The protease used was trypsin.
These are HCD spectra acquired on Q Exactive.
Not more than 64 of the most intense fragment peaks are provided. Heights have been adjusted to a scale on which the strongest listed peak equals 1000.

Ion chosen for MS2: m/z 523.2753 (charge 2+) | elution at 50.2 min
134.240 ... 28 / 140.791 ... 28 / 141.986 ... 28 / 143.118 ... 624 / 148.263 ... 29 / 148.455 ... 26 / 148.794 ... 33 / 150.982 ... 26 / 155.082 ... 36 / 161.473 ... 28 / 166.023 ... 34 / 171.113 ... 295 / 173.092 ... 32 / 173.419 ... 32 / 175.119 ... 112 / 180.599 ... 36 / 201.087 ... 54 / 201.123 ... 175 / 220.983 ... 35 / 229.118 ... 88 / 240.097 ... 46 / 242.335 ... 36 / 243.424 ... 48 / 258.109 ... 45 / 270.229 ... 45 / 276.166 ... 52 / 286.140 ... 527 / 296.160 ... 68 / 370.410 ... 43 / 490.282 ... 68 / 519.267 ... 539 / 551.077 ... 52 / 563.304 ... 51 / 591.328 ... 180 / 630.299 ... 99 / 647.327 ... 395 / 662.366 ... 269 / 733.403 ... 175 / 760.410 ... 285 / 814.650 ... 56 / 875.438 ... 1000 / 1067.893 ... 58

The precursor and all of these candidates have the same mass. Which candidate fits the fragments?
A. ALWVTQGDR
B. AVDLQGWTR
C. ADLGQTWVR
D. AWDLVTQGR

Candidate B: AVDLQGWTR. Matched b and y ions: 1 for A, 8 for B, 1 for C and 1 for D.

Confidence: 0.99
Interpreted peaks: 175.119: y1 | 276.166: y2 | 519.267: y4 | 647.327: y5 | 760.410: y6 | 875.438: y7 | 171.113: b2 | 286.140: b3 | 630.299: y5-NH3 | 143.118: a2 | 201.123: DL-CO internal | 229.118: DL internal